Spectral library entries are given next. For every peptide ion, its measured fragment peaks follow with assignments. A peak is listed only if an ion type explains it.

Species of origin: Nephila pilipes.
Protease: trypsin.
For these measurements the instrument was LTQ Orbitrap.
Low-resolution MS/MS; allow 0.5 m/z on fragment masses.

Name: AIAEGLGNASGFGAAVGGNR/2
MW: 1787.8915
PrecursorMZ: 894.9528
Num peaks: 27
403.25 921 y(4)
502.40 359 y(5)
555.20 153 b(6)
573.33 713 y(6)
584.23 154 a(7)
612.19 189 b(7)
644.53 234 y(7)
701.32 902 y(8)
702.95 159 y(16)++
767.45 403 y(17)++
797.40 241 b(9)
802.99 660 y(18)++
848.59 423 y(9)
867.52 341 b(10)-NH3
868.34 225 b(10)-NH3 isotope
885.80 705 precursor-H2O++
905.72 547 y(10)
923.45 157 b(11)-H2O
992.59 796 y(11)
1063.33 536 y(12)
1088.45 274 b(12)
1177.64 289 y(13)
1216.41 627 b(14)
1234.58 606 y(14)
1270.62 185 b(15)-NH3
1386.52 999 b(16)
1404.61 311 y(16)
Estimated confidence: 99%